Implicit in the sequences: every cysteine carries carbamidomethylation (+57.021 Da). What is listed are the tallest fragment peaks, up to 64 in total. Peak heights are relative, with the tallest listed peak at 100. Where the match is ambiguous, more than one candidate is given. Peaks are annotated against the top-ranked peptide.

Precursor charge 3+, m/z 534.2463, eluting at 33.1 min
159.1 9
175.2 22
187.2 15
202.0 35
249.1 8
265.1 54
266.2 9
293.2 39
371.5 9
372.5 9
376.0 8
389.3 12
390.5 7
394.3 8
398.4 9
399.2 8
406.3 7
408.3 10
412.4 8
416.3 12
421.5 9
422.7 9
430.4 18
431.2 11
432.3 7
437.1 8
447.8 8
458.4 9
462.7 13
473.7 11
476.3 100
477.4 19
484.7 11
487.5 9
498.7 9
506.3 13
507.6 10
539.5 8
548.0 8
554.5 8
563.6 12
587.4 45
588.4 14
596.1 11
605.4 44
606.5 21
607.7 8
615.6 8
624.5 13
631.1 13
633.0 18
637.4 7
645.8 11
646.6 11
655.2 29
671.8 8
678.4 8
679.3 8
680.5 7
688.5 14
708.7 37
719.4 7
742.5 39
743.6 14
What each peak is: none made
Ranked matches: no reliable match
Neutral mass: 1599.717 Da

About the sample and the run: Origin (species): Ovis aries. Conditions of this sample: strain: Ile-de-France; material: granulosa cells from preovulatory follicles; fraction: gel band 3. enzyme=trypsin. Acquired on LTQ Orbitrap Velos. Fragment m/z values are accurate only to about 0.5.